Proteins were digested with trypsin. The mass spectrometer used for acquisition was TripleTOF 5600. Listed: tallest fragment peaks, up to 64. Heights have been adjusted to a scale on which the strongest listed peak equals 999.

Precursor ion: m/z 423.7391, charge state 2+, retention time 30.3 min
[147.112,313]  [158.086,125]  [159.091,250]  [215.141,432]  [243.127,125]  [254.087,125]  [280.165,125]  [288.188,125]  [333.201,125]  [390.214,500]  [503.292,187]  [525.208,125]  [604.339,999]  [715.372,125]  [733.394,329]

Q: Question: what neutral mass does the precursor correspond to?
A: Applying (m/z − 1.00728) × 2 yields 845.464 Da.

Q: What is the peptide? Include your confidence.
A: LETLGWK
Estimated confidence: 0.99
Other candidates: none

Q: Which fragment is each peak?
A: 147.112 = y1, 390.214 = y3, 503.292 = y4, 604.339 = y5, 733.394 = y6, 715.372 = y6-H2O, 215.141 = a2, 159.091 = immonium W

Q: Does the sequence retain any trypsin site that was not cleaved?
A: It has none.

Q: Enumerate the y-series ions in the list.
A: y1, y3, y4, y5 and y6.

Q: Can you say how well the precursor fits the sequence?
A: The deviation from the calculated m/z of 423.7396 is -1.2 ppm.